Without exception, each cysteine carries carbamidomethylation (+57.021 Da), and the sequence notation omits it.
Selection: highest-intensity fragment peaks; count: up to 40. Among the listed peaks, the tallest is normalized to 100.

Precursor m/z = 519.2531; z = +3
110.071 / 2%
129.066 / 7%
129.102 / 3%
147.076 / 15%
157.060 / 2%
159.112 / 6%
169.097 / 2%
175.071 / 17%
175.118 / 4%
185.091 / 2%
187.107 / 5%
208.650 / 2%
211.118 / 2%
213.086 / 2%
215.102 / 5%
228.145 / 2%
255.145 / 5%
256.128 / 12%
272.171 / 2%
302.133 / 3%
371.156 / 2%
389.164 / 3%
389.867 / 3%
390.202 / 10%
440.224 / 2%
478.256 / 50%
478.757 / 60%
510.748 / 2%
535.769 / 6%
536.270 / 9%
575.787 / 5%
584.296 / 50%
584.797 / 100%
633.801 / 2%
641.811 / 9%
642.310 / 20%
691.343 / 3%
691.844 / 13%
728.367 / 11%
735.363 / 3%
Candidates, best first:
1. SSVDPDARPSGAGSPR	99%
Modified residues: none | Molecular formula: C62H102N22O25 | Bond coverage: 8 of 15 | Source protein: FHA domain-containing protein (RAM_00285, A0A9R0NQ35) | Protein positions: 119-134 | Order not shown by the fragments: A7-R8, P9-S14
Peak labels:
m/z 129.07: GA internal
m/z 147.08: a_2
m/z 157.06: b_2-H2O
m/z 159.11: SV-CO internal
m/z 169.10: SV-H2O internal
m/z 175.07: b_2
m/z 175.12: y_1
m/z 185.09: PS internal
m/z 187.11: SV internal
m/z 213.09: DP internal
m/z 215.10: VD internal
m/z 228.15: AR internal
m/z 255.15: y_2-NH3
m/z 256.13: b_3-H2O
m/z 272.17: y_2
m/z 302.13: SVD internal
m/z 371.16: b_4-H2O
m/z 389.16: b_4
m/z 440.22: PDAR internal
m/z 478.26: y_10^2+
m/z 478.76: y_10^2+ isotope
m/z 535.77: y_11^2+
m/z 575.79: y_12-NH3^2+
m/z 584.30: y_12^2+
m/z 641.81: y_13^2+
m/z 691.34: y_14^2+
m/z 728.37: y_8

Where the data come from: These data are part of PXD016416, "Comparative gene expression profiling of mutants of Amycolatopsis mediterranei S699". Taxon: Amycolatopsis mediterranei S699. Conditions of this sample: material: cells. The peptides result from digestion with trypsin. Mass spectrometer used: Q Exactive.